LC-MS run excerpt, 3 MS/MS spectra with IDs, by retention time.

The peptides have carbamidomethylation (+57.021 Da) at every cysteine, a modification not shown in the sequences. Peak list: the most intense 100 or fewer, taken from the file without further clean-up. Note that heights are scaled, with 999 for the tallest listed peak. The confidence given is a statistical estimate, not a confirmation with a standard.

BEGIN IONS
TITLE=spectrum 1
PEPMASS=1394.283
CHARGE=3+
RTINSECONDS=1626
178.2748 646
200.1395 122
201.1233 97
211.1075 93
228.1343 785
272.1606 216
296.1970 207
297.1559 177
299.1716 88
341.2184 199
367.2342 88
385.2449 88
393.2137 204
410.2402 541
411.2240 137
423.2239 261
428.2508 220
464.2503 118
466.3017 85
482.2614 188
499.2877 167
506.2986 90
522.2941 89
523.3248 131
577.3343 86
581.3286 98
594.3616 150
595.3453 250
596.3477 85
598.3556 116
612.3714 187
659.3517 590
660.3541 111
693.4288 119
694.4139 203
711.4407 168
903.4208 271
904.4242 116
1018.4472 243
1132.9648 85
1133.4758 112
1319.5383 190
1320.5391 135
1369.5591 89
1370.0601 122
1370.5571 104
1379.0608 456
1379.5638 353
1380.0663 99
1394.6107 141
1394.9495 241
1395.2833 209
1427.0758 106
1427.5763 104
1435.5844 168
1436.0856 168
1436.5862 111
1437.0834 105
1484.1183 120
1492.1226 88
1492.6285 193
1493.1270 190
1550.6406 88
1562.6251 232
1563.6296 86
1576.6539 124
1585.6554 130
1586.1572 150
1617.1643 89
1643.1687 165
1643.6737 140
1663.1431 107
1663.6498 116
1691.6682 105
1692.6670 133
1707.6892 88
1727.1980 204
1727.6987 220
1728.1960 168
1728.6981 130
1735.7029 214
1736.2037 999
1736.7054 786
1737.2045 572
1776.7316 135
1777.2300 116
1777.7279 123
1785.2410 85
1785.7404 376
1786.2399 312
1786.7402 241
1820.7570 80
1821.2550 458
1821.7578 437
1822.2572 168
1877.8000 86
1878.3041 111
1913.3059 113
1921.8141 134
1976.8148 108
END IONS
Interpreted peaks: 423.2239 y3 +FEK, 522.2941 y4 +V, 659.3517 y5 +H, 903.4208 y7 +ED, 1018.4472 y8 +D, 1319.5383 y11 +GED, 1562.6251 y13 +NE, 1691.6682 y14 +E, 1435.5844 y26 2+, 1492.1226 y27 2+ +I, 1735.7029 y32 2+, 1785.2410 y33 2+ +V, 1820.7570 y34 2+ +A, 228.1343 b2 +LN, 341.2184 b3 +L, 428.2508 b4 +S, 612.3714 b6 +LA, 711.4407 b7 +V, 1369.5591 y25-H2O 2+, 1427.0758 y26-NH3 2+, 1576.6539 y29-NH3 2+, 1727.1980 y32-NH3 2+, 1776.7316 y33-NH3 2+, 211.1075 b2-NH3, 410.2402 b4-H2O, 411.2240 b4-NH3, 523.3248 b5-H2O, 594.3616 b6-H2O, 595.3453 b6-NH3, 693.4288 b7-H2O, 694.4139 b7-NH3, 200.1395 a2, 201.1233 int. LS, 272.1606 int. SLA, 385.2449 int. LSLA, 596.3477 b6-NH3 isotope, 660.3541 y5 isotope, 904.4242 y7 isotope, 1320.5391 y11 isotope, 1370.0601 y25-H2O 2+ isotope, 1370.5571 y25-H2O 2+ 2nd isotope, 1427.5763 y26-NH3 2+ isotope, 1436.0856 y26 2+ isotope, 1436.5862 y26 2+ 2nd isotope, 1437.0834 y26 2+ 3rd isotope, 1492.6285 y27 2+ isotope, 1493.1270 y27 2+ 2nd isotope, 1563.6296 y13 isotope, 1692.6670 y14 isotope, 1727.6987 y32-NH3 2+ isotope, 1728.1960 y32-NH3 2+ 2nd isotope, 1728.6981 y32-NH3 2+ 3rd isotope, 1777.2300 y33-NH3 2+ isotope, 1777.7279 y33-NH3 2+ 2nd isotope
Putative peptide: LNLSLAVGEDADINPEEHSNSGAGVENEGEDDEDHVFEK
P(correct): 0.98

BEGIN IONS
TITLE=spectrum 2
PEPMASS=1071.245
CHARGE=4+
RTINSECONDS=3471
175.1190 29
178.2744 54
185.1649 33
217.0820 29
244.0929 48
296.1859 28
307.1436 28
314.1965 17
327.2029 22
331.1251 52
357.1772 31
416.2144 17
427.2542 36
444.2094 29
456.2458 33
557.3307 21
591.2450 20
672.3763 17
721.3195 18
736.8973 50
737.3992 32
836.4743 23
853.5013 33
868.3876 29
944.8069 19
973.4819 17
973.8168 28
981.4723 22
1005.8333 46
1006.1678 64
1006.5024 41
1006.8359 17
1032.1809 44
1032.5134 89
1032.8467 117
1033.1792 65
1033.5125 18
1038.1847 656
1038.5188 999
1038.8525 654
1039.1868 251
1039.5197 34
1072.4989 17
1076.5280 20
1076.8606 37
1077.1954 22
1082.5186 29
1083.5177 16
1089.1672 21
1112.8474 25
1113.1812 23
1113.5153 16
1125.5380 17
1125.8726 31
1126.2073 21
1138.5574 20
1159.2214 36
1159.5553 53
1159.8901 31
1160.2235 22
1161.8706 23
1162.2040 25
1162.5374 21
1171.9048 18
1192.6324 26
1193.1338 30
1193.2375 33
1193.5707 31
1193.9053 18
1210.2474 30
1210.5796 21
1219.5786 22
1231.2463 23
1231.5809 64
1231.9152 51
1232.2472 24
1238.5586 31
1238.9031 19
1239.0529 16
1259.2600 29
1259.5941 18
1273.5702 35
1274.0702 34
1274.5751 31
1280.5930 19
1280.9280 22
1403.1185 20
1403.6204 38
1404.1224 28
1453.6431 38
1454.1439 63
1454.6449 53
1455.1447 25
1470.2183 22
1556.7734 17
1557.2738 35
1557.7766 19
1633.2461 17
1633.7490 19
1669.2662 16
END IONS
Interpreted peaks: 175.1190 y1 +R, 853.5013 y7, 427.2542 y7 2+, 557.3307 y9 2+ +LF, 672.3763 y11 2+ +TE, 736.8973 y12 2+ +E, 1192.6324 y20 2+, 973.4819 y25 3+, 1005.8333 y26 3+ +P, 1556.7734 y27 2+ +P, 1038.1847 y27 3+, 1076.5280 y28 3+ +D, 1125.5380 y29 3+ +M(ox), 1159.2214 y30 3+ +T, 1231.2463 y32 3+ +DT, 217.0820 b2 +SE, 331.1251 b3 +N, 444.2094 b4 +L, 591.2450 b5 +M(ox), 314.1965 y2-NH3, 836.4743 y7-NH3, 416.2144 a4, 244.0929 int. EN, 357.1772 int. ENL, 737.3992 y12 2+ isotope, 973.8168 y25 3+ isotope, 1006.1678 y26 3+ isotope, 1006.5024 y26 3+ 2nd isotope, 1006.8359 y26 3+ 3rd isotope, 1038.5188 y27 3+ isotope, 1038.8525 y27 3+ 2nd isotope, 1039.1868 y27 3+ 3rd isotope, 1076.8606 y28 3+ isotope, 1077.1954 y28 3+ 2nd isotope, 1125.8726 y29 3+ isotope, 1126.2073 y29 3+ 2nd isotope, 1159.5553 y30 3+ isotope, 1159.8901 y30 3+ 2nd isotope, 1160.2235 y30 3+ 3rd isotope, 1193.1338 y20 2+ isotope, 1231.5809 y32 3+ isotope, 1231.9152 y32 3+ 2nd isotope, 1232.2472 y32 3+ 3rd isotope, 1557.2738 y27 2+ isotope, 1557.7766 y27 2+ 2nd isotope
Putative peptide: SENLM(ox)DTTM(ox)DPPSSMNDALREVVEDETELFPPNLTRR
P(correct): 0.98

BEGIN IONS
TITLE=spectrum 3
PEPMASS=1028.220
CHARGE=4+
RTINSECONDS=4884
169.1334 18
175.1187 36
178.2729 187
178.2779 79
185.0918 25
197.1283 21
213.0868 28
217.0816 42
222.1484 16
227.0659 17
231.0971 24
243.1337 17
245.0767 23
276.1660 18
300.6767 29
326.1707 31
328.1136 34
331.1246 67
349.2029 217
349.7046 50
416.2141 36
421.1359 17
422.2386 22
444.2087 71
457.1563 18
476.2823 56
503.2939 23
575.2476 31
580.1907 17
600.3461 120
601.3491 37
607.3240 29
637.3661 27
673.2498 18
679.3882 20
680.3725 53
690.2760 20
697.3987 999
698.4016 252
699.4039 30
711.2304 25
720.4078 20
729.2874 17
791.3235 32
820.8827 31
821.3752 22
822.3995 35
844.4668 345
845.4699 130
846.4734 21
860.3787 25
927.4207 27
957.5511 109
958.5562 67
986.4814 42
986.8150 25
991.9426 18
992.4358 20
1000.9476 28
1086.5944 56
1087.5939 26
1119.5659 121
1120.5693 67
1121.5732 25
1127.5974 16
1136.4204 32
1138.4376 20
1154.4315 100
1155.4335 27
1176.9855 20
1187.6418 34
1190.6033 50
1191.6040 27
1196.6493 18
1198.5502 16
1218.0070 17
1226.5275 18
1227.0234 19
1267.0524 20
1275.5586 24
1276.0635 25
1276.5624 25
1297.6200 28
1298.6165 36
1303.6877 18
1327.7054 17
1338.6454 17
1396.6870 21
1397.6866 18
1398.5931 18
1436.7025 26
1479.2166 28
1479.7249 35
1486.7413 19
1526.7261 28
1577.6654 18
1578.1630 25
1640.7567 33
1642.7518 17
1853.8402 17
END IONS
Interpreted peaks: 175.1187 y1 +R, 276.1660 y2 +T, 503.2939 y4 +NL, 600.3461 y5 +P, 300.6767 y5 2+, 697.3987 y6 +P, 349.2029 y6 2+, 844.4668 y7 +F, 957.5511 y8 +L, 1086.5944 y9 +E, 1187.6418 y10 +T, 217.0816 b2 +SE, 331.1246 b3 +N, 444.2087 b4 +L, 575.2476 b5 +M, 690.2760 b6 +D, 791.3235 b7 +T, 1154.4315 b10 +TM(ox)D, 1275.5586 b23 2+, 679.3882 y6-H2O, 680.3725 y6-NH3, 673.2498 b6-NH3, 1136.4204 b10-H2O, 416.2141 a4, 185.0918 int. PS, 213.0868 int. DP, 227.0659 int. ED-H2O, 231.0971 int. ET, 243.1337 int. EL, 245.0767 int. ED, 422.2386 int. PPNL, 349.7046 y6 2+ isotope, 601.3491 y5 isotope, 698.4016 y6 isotope, 699.4039 y6 2nd isotope, 845.4699 y7 isotope, 846.4734 y7 2nd isotope, 958.5562 y8 isotope, 1087.5939 y9 isotope, 1155.4335 b10 isotope, 1276.0635 b23 2+ isotope, 1276.5624 b23 2+ 2nd isotope
Putative peptide: SENLMDTTM(ox)DPPSSMNDALREVVEDETELFPPNLTR
P(correct): 0.85
Alternatives: SENLMDTTMDPPSSM(ox)NDALREVVEDETELFPPNLTR (0.05)
The fragments leave the site open.

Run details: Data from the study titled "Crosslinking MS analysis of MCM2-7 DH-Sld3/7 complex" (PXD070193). Sample organism: Saccharomyces cerevisiae. Experimental condition: run type: fraction series; material: purified MCM2-7 double hexamer-Sld3/Sld7 protein complex; treatment: BS3 crosslinking; dose: 5 mM BS3; extract: tryptic peptides, size exclusion enriched crosslinked peptides; fraction: SEC fraction 5. The digest was prepared with trypsin. Instrument of acquisition: Orbitrap Fusion Lumos.